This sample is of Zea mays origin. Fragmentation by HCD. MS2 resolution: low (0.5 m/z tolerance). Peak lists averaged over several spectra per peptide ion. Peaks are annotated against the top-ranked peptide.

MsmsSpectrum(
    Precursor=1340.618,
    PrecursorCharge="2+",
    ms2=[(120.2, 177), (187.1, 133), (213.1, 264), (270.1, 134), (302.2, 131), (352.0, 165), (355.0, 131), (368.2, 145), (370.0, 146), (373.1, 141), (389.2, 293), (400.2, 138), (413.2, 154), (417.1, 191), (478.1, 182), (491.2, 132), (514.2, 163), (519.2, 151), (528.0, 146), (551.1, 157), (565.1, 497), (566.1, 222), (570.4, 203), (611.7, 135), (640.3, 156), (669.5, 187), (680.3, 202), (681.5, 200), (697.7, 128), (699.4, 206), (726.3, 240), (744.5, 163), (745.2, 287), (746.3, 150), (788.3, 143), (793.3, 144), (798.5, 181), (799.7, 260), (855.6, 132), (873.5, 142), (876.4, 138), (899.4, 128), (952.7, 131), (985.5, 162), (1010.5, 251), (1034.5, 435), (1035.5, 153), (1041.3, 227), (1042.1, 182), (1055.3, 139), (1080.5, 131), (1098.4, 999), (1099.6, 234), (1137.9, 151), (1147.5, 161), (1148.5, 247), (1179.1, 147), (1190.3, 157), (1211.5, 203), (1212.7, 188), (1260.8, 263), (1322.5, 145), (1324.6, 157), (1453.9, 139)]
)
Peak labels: 478.1 is y4, 565.1 is y5 +S, 680.3 is y6 +D, 793.3 is y7 +I, 1041.3 is y9 +TM(ox), 1098.4 is y10 +G, 1211.5 is y11 +L, 1324.6 is y12 +L, 302.2 is b3 +TLS, 373.1 is b4 +A, 788.3 is b9, 1080.5 is b11 +EY, 355.0 is b4-H2O, 699.4 is b8-H2O, 899.4 is b10-H2O, 187.1 is a2, 120.2 is imm(F), 566.1 is y5 M+1, 1042.1 is y9 M+1, 1099.6 is y10 M+1, 1212.7 is y11 M+1
Putative peptide: TLSAGESAAEYFELLGTM(ox)IDSESSR, very strong, 99%
Modified residues: oxidation on M18
Elemental formula: C113H178N28O45S
Share of listed intensity explained: 38%